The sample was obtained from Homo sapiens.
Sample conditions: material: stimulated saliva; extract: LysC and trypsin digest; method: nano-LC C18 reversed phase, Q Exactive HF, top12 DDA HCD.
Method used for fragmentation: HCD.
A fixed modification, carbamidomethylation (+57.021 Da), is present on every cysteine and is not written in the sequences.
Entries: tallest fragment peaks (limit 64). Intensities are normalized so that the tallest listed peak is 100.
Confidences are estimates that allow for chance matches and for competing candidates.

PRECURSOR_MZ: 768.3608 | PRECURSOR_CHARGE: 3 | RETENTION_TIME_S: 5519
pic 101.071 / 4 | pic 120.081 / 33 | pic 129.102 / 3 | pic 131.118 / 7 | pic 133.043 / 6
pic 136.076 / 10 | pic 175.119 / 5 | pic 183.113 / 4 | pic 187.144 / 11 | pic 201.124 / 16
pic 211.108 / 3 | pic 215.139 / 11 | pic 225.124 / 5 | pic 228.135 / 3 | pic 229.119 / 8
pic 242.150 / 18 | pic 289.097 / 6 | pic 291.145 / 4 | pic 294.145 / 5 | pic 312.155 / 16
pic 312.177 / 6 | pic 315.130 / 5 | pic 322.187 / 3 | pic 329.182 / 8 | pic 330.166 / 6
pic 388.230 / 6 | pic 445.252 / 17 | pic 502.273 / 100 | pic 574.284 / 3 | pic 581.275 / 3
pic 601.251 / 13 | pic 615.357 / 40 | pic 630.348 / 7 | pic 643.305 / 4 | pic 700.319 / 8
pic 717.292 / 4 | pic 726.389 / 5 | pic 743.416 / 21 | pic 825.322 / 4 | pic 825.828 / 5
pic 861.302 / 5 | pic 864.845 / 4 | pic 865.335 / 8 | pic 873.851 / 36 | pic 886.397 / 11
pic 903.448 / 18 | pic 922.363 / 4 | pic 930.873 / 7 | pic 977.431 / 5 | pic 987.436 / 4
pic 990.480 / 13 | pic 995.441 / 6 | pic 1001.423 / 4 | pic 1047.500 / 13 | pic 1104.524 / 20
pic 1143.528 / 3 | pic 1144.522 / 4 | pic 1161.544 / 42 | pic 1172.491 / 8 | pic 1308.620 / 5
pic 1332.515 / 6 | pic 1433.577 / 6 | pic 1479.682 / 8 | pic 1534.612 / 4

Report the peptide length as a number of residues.
25 residues in total.

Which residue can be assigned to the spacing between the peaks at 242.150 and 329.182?
Delta = 87.032; match: serine (S) (residue mass 87.032).

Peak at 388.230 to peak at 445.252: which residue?
The gap equals 57.022 and corresponds to glycine (G), which has a residue mass of 57.021.

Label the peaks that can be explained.
Q immonium 101.071 | F immonium 120.081 | C(cam) immonium 133.043 | Y immonium 136.076 | b2-NH3 225.124 | int LGG 228.135 | b2 242.150 | int CQ 289.097 | b3-NH3 312.155 | b3 329.182 | y4 388.230 | y5 445.252 | y6 502.273 | b6 574.284 | y13 2+ 581.275 | y7 615.357 | b7-H2O 643.305 | y8-NH3 726.389 | y8 743.416 | y9 903.448 | b11-H2O 977.431 | y10 990.480 | b11 995.441 | y11 1047.500 | y12 1104.524 | y13-H2O 1143.528 | y13-NH3 1144.522 | y13 1161.544 | y14 1308.620 | y17 1479.682

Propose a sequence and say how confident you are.
1) LQSSSASYGGGFGGGSCQLGGGRGV	90%

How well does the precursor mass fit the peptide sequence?
Calc. m/z 768.3538, error +9.1 ppm.

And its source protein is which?
Keratin, type I cytoskeletal 13 (KRT13, P13646), residues 5 to 29.